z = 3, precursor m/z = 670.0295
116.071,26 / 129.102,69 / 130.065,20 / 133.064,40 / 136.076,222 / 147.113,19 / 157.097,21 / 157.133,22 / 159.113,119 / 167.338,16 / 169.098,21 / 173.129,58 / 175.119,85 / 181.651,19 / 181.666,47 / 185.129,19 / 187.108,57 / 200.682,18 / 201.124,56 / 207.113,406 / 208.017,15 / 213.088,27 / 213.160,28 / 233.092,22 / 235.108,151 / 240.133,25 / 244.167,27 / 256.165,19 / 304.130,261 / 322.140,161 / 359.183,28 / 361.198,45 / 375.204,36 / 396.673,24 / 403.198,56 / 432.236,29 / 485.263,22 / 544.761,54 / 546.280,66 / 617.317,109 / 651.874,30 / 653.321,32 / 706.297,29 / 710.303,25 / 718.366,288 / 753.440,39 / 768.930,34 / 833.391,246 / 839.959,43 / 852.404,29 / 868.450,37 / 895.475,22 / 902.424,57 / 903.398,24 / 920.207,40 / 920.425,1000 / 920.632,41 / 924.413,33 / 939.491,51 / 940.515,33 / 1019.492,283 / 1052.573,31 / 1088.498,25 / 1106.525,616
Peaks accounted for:
ion	m/z
y3 2+	207.113
y1	175.119
a2	173.129
b2	201.124
y9	939.491
y16 2+	839.959
y7	753.440
y8	868.450
y14 2+	768.930
y10	1052.573
y12 2+	651.874
y17-H2O 2+	895.475
What it could be:
- VTEAAPHHLIADAGVLTHR (confidence 99%)
Molecular formula: C88H142N28O26
Calculated monoisotopic mass: 2007.0650 Da
Error: +0.8 ppm
Cleavages seen: 10 of 18
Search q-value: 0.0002
Organism: Mycobacterium tuberculosis
Observed mass: 2007.067 Da
Residues the ladder does not order: V1-T2, P6-H7, H8-L9, A13-L16, T17-H18
Probable second peptide in the scan: AYSVSDTANAWR (2+, m/z 670.82): b2 235.108, b3 322.140, y2 361.198, y3 432.236, y4 546.280, y5 617.317, y6 718.366, y7 833.391, y8 920.425, y9 1019.492, y10 1106.525

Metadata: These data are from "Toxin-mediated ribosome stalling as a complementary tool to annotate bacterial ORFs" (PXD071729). Derived from Mycobacterium tuberculosis H37Rv. Proteins were subjected to digestion with trypsin. Instrument | Orbitrap Eclipse.